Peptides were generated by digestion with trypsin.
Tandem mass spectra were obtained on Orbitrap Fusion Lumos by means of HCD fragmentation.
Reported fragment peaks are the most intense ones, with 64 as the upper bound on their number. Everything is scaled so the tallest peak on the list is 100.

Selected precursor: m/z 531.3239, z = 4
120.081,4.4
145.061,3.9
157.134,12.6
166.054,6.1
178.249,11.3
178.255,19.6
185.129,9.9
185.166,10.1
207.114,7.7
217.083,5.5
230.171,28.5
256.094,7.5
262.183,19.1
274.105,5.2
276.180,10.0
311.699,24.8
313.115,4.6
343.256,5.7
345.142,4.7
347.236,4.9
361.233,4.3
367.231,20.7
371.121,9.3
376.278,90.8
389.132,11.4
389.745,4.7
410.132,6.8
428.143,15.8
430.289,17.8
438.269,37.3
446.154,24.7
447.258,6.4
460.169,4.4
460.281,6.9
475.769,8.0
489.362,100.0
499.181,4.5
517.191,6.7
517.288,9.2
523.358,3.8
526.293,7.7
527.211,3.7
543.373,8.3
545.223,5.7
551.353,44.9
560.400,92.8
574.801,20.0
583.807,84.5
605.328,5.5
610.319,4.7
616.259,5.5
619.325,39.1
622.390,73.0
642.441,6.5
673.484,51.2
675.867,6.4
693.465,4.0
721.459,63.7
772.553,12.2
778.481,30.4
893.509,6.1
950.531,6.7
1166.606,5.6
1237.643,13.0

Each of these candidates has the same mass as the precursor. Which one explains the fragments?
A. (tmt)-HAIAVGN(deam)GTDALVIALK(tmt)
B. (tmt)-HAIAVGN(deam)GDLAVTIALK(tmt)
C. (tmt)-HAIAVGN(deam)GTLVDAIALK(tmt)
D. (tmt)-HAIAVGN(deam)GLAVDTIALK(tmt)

A, i.e. (tmt)-HAIAVGN(deam)GTDALVIALK(tmt). Matched fragment ions of the b and y series: 25 for A, 18 for B, 19 for C and 18 for D.

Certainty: very high, 99%
Fragment assignments: 376.28 is y1; 489.36 is y2; 560.40 is y3; 673.48 is y4; 772.55 is y5; 367.23 is b1; 438.27 is b2; 551.35 is b3; 276.18 is b3^2+; 622.39 is b4; 311.70 is b4^2+; 721.46 is b5; 361.23 is b5^2+; 778.48 is b6; 389.75 is b6^2+; 893.51 is b7; 447.26 is b7^2+; 950.53 is b8; 475.77 is b8^2+; 526.29 is b9^2+; 1166.61 is b10; 583.81 is b10^2+; 1237.64 is b11; 619.33 is b11^2+; 675.87 is b12^2+; 543.37 is y3-17; 517.29 is b9-18^2+; 574.80 is b10-18^2+; 610.32 is b11-18^2+; 523.36 is a3; 693.47 is a5; 157.13 is int(AI-28); 185.13 is int(AI); 217.08 is int(TD); 256.09 is int(N(deam)GT-18); 274.11 is int(N(deam)GT); 345.14 is int(GTDA); 389.13 is int(N(deam)GTD); 230.17 is whole tag